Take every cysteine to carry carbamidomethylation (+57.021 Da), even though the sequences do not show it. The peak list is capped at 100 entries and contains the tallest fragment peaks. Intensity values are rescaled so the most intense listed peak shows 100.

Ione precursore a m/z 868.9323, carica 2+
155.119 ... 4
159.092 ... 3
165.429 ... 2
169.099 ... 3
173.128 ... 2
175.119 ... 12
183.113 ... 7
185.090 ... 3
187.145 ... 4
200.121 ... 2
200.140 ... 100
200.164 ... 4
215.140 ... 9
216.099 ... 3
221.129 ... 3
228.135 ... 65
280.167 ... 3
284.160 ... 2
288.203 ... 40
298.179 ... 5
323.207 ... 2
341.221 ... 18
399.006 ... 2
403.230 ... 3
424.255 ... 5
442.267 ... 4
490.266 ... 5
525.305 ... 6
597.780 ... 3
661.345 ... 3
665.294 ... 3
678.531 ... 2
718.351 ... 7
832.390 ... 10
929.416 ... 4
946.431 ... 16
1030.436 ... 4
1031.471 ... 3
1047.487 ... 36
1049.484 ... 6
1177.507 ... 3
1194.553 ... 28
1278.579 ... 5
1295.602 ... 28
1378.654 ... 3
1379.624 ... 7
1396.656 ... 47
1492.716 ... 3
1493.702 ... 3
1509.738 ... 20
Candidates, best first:
  NIITTFTNNNNSDIR (99%)
Elemental formula: C72H117N23O27 | Monoisotopic mass: 1735.8489 Da | Mass error: +0.6 ppm | Backbone bonds with an ion: 12 of 14 | Order not shown by the fragments: N1-I2
Marked peaks: 175.119 = y1, 288.203 = y2, 403.230 = y3, 490.266 = y4, 718.351 = y6, 832.390 = y7, 946.431 = y8, 1047.487 = y9, 1194.553 = y10, 597.780 = y10^2, 1295.602 = y11, 1396.656 = y12, 1509.738 = y13, 228.135 = b2, 341.221 = b3, 442.267 = b4, 929.416 = y8-NH3, 1278.579 = y11-NH3, 1378.654 = y12-H2O, 1379.624 = y12-NH3, 1492.716 = y13-NH3, 323.207 = b3-H2O, 424.255 = b4-H2O, 525.305 = b5-H2O, 200.140 = a2, 187.145 = int IT-CO, 215.140 = int IT, 216.099 = int TN

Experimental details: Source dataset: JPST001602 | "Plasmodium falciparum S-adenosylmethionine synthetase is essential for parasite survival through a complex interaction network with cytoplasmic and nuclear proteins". Biotin labelling (50 µM); streptavidin bead enrichment; SP3 tryptic digestion; nanoLC on HSS-T3 C18 with a 40-min gradient; Orbitrap Exploris 480 positive-mode DDA Top10; label-free quantification in MaxQuant; three technical replicates. Digestion enzyme: trypsin. Fragmentation was carried out by HCD.